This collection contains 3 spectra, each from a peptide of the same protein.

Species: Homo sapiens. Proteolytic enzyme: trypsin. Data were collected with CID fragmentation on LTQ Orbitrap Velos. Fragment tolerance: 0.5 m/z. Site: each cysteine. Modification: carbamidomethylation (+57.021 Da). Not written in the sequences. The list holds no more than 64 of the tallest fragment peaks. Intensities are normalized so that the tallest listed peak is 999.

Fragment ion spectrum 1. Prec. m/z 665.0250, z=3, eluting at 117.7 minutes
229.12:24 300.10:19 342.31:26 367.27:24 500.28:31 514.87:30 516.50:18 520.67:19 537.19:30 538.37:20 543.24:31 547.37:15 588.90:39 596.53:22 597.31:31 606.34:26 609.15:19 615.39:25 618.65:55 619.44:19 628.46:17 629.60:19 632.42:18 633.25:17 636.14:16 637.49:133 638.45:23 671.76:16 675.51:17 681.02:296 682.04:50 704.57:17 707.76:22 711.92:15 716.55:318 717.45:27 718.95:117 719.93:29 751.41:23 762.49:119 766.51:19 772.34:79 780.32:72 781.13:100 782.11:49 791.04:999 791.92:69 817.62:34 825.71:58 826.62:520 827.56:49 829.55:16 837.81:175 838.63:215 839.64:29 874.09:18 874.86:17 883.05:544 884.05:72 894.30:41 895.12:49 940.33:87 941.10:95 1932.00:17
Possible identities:
#1 IDLAGSSLSGILDK[Label:13C(6)15N(2)]DLSDR[Label:13C(6)15N(4)] 0.99
Annotation:
229.12 24 b2
300.10 19 unassigned
342.31 26 b3
367.27 24 unassigned
500.28 31 y4
514.87 30 unassigned
516.50 18 unassigned
520.67 19 unassigned
537.19 30 unassigned
538.37 20 unassigned
543.24 31 unassigned
547.37 15 unassigned
588.90 39 unassigned
596.53 22 unassigned
597.31 31 y5-H2O
606.34 26 unassigned
609.15 19 unassigned
615.39 25 y5
618.65 55 y11++
619.44 19 unassigned
628.46 17 unassigned
629.60 19 unassigned
632.42 18 unassigned
633.25 17 unassigned
636.14 16 unassigned
637.49 133 unassigned
638.45 23 unassigned
671.76 16 unassigned
675.51 17 unassigned
681.02 296 b14-H2O++
682.04 50 unassigned
704.57 17 unassigned
707.76 22 unassigned
711.92 15 unassigned
716.55 318 unassigned
717.45 27 unassigned
718.95 117 y13++
719.93 29 unassigned
751.41 23 y6
762.49 119 y14++
766.51 19 unassigned
772.34 79 unassigned
780.32 72 unassigned
781.13 100 unassigned
782.11 49 unassigned
791.04 999 y15++
791.92 69 unassigned
817.62 34 y16-H2O++
825.71 58 unassigned
826.62 520 y16++
827.56 49 unassigned
829.55 16 unassigned
837.81 175 unassigned
838.63 215 b17-H2O++
839.64 29 unassigned
874.09 18 unassigned
874.86 17 unassigned
883.05 544 y17++
884.05 72 unassigned
894.30 41 unassigned
895.12 49 unassigned
940.33 87 y18++
941.10 95 unassigned
1932.00 17 unassigned

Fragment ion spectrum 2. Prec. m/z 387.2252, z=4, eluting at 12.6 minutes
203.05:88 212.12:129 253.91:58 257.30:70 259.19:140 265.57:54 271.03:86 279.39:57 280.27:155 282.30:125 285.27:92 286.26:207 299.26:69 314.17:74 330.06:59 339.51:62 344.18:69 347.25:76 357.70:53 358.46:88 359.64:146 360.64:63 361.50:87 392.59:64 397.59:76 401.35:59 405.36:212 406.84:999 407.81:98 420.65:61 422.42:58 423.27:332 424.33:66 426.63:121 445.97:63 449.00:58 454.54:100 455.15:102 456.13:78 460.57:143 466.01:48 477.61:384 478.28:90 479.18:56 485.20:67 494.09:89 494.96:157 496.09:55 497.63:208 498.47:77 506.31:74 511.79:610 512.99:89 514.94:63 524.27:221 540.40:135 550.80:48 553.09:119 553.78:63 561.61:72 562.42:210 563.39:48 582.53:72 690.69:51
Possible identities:
#1 R[Label:13C(6)15N(4)]PER[Label:13C(6)15N(4)]PVGPLTHTR[Label:13C(6)15N(4)] 0.99
Annotation:
203.05 88 unassigned
212.12 129 y3++
253.91 58 unassigned
257.30 70 unassigned
259.19 140 unassigned
265.57 54 unassigned
271.03 86 unassigned
279.39 57 unassigned
280.27 155 b4++
282.30 125 unassigned
285.27 92 unassigned
286.26 207 y2
299.26 69 unassigned
314.17 74 unassigned
330.06 59 unassigned
339.51 62 unassigned
344.18 69 unassigned
347.25 76 unassigned
357.70 53 unassigned
358.46 88 unassigned
359.64 146 unassigned
360.64 63 unassigned
361.50 87 unassigned
392.59 64 unassigned
397.59 76 unassigned
401.35 59 unassigned
405.36 212 unassigned
406.84 999 b7++
407.81 98 unassigned
420.65 61 unassigned
422.42 58 unassigned
423.27 332 y3
424.33 66 y3 M+1
426.63 121 unassigned
445.97 63 unassigned
449.00 58 unassigned
454.54 100 unassigned
455.15 102 unassigned
456.13 78 unassigned
460.57 143 unassigned
466.01 48 unassigned
477.61 384 unassigned
478.28 90 unassigned
479.18 56 unassigned
485.20 67 unassigned
494.09 89 unassigned
494.96 157 unassigned
496.09 55 unassigned
497.63 208 unassigned
498.47 77 unassigned
506.31 74 y4-H2O
511.79 610 b9++
512.99 89 unassigned
514.94 63 unassigned
524.27 221 y4
540.40 135 unassigned
550.80 48 unassigned
553.09 119 unassigned
553.78 63 unassigned
561.61 72 unassigned
562.42 210 b10++
563.39 48 unassigned
582.53 72 unassigned
690.69 51 unassigned

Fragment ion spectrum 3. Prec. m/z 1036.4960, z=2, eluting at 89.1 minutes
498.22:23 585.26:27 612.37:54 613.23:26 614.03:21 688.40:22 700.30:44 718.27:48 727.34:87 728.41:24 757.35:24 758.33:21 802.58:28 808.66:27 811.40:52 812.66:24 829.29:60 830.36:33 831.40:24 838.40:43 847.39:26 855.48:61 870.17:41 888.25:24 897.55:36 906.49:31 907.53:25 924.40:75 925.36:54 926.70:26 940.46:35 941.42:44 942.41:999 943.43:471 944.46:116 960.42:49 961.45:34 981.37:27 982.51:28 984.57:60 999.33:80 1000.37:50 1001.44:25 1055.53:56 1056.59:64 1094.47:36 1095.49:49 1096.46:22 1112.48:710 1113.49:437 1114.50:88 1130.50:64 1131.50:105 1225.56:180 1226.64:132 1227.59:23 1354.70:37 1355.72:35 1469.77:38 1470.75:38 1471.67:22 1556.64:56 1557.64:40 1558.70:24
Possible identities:
#1 ELSGESDELGISQDEQLSK[Label:13C(6)15N(2)] 0.99
Annotation:
498.22 23 b5-H2O
585.26 27 b6-H2O
612.37 54 y5
613.23 26 y5 M+1
614.03 21 unassigned
688.40 22 unassigned
700.30 44 b7-H2O
718.27 48 b7
727.34 87 y6
728.41 24 y6 M+1
757.35 24 unassigned
758.33 21 unassigned
802.58 28 unassigned
808.66 27 unassigned
811.40 52 unassigned
812.66 24 unassigned
829.29 60 b8-H2O
830.36 33 b8-H2O M+1
831.40 24 unassigned
838.40 43 y7-NH3
847.39 26 b8
855.48 61 y7
870.17 41 unassigned
888.25 24 unassigned
897.55 36 unassigned
906.49 31 unassigned
907.53 25 unassigned
924.40 75 y8-H2O
925.36 54 unassigned
926.70 26 unassigned
940.46 35 unassigned
941.42 44 unassigned
942.41 999 y8
943.43 471 y8 M+1
944.46 116 unassigned
960.42 49 b9
961.45 34 b9 M+1
981.37 27 unassigned
982.51 28 unassigned
984.57 60 unassigned
999.33 80 b10-H2O
1000.37 50 b10-H2O M+1
1001.44 25 unassigned
1055.53 56 y9
1056.59 64 unassigned
1094.47 36 y10-H2O
1095.49 49 y10-NH3
1096.46 22 y10-NH3 M+1
1112.48 710 y10
1113.49 437 y10 M+1
1114.50 88 unassigned
1130.50 64 b11
1131.50 105 unassigned
1225.56 180 y11
1226.64 132 y11 M+1
1227.59 23 unassigned
1354.70 37 y12
1355.72 35 y12 M+1
1469.77 38 y13
1470.75 38 y13 M+1
1471.67 22 unassigned
1556.64 56 y14
1557.64 40 y14 M+1
1558.70 24 unassigned

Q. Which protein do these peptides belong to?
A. SH3 domain-containing kinase-binding protein 1 (SH3KBP1, Q96B97).

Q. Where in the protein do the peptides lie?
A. ELSGESDELGISQDEQLSK (154-172), RPERPVGPLTHTR (421-433), IDLAGSSLSGILDKDLSDR (439-457).

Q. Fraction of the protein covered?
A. 8%, that is 51 of 665 residues.